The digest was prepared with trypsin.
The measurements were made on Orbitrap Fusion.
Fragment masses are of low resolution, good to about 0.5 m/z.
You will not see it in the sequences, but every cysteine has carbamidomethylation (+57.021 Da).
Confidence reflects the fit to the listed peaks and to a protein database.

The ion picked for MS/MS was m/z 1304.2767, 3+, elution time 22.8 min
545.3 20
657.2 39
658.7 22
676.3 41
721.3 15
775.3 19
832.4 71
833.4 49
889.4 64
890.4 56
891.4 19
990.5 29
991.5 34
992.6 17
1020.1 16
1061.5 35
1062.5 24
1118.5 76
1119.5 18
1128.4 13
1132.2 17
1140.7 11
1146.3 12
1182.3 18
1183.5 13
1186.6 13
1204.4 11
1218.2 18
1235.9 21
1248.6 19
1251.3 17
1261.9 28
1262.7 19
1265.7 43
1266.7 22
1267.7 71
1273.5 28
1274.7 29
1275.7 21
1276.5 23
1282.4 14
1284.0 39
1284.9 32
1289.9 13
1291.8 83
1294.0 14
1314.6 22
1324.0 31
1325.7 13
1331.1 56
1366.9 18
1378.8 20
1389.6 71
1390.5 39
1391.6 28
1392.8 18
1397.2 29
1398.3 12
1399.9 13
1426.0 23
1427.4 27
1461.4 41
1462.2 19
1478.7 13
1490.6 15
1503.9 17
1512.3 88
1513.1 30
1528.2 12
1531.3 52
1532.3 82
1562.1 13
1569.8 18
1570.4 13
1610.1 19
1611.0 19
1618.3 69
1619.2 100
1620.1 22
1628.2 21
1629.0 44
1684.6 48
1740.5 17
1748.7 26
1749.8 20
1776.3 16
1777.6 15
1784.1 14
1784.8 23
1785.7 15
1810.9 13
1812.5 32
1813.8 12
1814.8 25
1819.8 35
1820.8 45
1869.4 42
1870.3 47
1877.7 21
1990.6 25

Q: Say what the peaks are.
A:
- 545.3: y5
- 676.3: y6 +M
- 775.3: y7 +V
- 832.4: y8 +G
- 889.4: y9 +G
- 990.5: y10 +T
- 1061.5: y11 +A
- 1118.5: y12 +G
- 1265.7: y13 +F
- 1378.8: y14 +I
- 1261.9: y25++
- 1392.8: y27++ +FD
- 1628.2: y31++
- 1684.6: y32++ +L
- 657.2: b6
- 1389.6: b12
- 1182.3: b21++
- 1324.0: b24++ +AVI
- 1397.2: b25++ +F
- 1426.0: b26++ +G
- 1461.4: b27++ +A
- 1618.3: b31++
- 1748.7: b33++ +ME
- 1784.1: b34++ +A
- 1819.8: b35++ +A
- 1248.6: y13-NH3
- 1314.6: b24-H2O++
- 1531.3: b29-H2O++
- 833.4: y8 iso1
- 1062.5: y11 iso1
- 1119.5: y12 iso1
- 1266.7: y13 iso1
- 1390.5: b12 iso1

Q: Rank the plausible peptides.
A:
1) LDFPALPDEEFDPYYGDYSGAAVIFGATGGVMEAAVR (prob. 0.99)

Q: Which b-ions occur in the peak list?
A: b6, b12, b21, b24, b25, b26, b27, b31, b33, b34 and b35.